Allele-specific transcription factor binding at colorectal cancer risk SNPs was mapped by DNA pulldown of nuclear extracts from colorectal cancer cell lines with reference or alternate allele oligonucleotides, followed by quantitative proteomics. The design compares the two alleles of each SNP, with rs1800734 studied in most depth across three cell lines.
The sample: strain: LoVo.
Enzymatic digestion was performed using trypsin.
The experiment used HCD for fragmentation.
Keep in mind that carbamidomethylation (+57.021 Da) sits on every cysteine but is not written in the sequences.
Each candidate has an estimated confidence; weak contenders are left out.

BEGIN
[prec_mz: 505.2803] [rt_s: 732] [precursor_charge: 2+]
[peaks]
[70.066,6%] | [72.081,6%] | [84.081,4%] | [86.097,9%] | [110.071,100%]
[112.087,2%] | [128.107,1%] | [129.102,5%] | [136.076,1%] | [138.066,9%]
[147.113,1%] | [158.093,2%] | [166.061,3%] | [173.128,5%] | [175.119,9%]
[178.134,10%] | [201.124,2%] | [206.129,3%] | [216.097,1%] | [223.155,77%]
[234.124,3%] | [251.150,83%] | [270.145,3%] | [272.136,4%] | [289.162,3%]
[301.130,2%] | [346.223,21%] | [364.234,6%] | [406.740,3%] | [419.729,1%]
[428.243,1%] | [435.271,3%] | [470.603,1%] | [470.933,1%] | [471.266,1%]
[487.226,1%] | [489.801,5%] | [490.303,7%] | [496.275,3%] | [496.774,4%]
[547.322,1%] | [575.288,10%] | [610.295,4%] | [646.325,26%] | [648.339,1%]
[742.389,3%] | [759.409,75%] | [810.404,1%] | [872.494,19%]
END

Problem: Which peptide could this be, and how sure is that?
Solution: HLLAASQNR [99%]

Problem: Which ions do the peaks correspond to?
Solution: {"imm. L/I": 86.10, "imm. H": 110.07, "imm. R-NH3": 112.09, "y1-NH3+": 158.09, "y1+": 175.12, "int SQ": 216.10, "a2+": 223.16, "b2+": 251.15, "y2-NH3+": 272.14, "y2+": 289.16, "b3-H2O+": 346.22, "b3+": 364.23, "b4+": 435.27, "y4-NH3+": 487.23, "prec-H2O++": 496.28, "y5+": 575.29, "y6+": 646.33, "y7-NH3+": 742.39, "y7+": 759.41, "y8+": 872.49}

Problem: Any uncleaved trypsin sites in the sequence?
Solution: The peptide contains none.